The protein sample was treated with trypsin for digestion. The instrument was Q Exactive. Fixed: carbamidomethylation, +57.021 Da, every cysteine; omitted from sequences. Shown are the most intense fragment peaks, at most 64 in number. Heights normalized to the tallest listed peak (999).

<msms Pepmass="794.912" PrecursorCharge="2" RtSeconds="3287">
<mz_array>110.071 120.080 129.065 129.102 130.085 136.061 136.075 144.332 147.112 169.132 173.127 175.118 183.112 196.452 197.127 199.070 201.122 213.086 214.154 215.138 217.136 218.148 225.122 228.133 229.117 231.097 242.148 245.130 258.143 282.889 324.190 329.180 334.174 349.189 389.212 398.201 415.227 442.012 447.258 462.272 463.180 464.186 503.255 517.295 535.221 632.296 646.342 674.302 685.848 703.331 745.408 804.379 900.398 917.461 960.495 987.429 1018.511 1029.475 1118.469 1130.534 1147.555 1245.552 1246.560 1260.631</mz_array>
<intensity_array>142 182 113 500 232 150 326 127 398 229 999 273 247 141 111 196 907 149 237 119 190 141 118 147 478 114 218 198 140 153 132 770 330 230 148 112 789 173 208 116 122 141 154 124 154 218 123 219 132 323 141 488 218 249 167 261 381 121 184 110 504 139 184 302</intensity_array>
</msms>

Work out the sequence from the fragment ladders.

The 2+ precursor ion, m/z 794.912, has neutral mass 1587.809 Da.

Series: y; read from: C-terminus; start: water plus a proton (19.018):
y1 147.112: +128.094 = K
y3 389.212: +242.100 = a mass that would fit N + Q
y4 503.255: +114.043 = N
y5 632.296: +129.041 = E
y6 703.331: +71.035 = A
y7 804.379: +101.048 = T
y8 917.461: +113.082 = L/I
y9 1018.511: +101.050 = T
y10 1147.555: +129.044 = E
y11 1260.631: +113.076 = L/I
Step from the last y ion to MH+: 328.19 = an open gap

Here is the b series, read from the N-terminus and starting from a proton (1.007):
b2 201.122: +200.115 = a mass that would fit L/I + S, or T + V
b3 329.180: +128.058 = Q

These singly charged ions give only part of the sequence: [gap 200.115]QLETLTAEN[gap 242.100]K. Any L could be I.

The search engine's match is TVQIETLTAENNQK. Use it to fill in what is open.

200.115: TV, 200.116 by calculation
242.100: NQ, 242.102 by calculation
Total: 1587.810 Da calculated, 1587.809 Da from the precursor.

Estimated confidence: high, 99%
Ion assignments: a2 173.13; b2 201.12; b3 329.18; y10 1147.56; y1-H2O 129.10; y7 804.38; y1 147.11; y9 1018.51; y6 703.33; y11 1260.63; y8 917.46; b2-H2O 183.11; internal QI-CO 214.15; y1-NH3 130.09; y5 632.30; internal QI 242.15; y4 503.26; internal ET-H2O 213.09; y3 389.21; internal VQ 228.13; y2-NH3 258.14; y12-H2O^2 685.85; internal TL 215.14; internal ET 231.10; internal TL-H2O 197.13; y10-NH3 1130.53